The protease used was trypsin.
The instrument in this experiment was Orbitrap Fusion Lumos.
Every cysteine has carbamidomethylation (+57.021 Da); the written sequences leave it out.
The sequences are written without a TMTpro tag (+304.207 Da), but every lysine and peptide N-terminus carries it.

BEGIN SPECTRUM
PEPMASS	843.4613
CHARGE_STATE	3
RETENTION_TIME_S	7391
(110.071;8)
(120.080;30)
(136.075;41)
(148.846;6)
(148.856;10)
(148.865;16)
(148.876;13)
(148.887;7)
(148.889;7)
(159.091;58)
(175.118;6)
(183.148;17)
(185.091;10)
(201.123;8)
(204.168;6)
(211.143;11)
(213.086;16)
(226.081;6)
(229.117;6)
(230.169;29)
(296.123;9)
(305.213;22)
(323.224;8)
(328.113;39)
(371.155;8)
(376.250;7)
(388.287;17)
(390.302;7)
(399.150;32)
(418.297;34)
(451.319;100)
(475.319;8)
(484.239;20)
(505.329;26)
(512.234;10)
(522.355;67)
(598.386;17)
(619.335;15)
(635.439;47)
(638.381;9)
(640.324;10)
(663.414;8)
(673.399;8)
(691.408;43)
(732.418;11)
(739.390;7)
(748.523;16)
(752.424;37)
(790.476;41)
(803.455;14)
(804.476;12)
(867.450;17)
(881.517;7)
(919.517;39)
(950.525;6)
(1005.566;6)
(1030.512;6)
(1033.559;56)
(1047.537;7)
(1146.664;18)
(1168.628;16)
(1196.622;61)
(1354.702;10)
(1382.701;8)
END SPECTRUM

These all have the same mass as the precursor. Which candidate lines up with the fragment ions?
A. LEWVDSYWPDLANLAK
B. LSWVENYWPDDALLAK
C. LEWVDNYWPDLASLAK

(B)
Matching the b and y ions to the spectrum gives 4 for A, 13 for B and 4 for C.

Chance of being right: 0.99
Peak annotations: y1 (451.32), y2 (522.36), y3 (635.44), y4 (748.52), y8 (1146.66), b1 (418.30), b2 (505.33), b3 (691.41), b4 (790.48), b5 (919.52), b6 (1033.56), b7 (1196.62), b8 (1382.70), b3-18 (673.40), a1 (390.30), a3 (663.41), a6 (1005.57), a7 (1168.63), a8 (1354.70), int(PD-28) (185.09), int(VE-28) (201.12), int(PD) (213.09), int(VE) (229.12), int(PDD) (328.11), int(PDDA) (399.15), int(PDDAL) (512.23), Y immonium (136.08), W immonium (159.09), cleaved tag (305.21)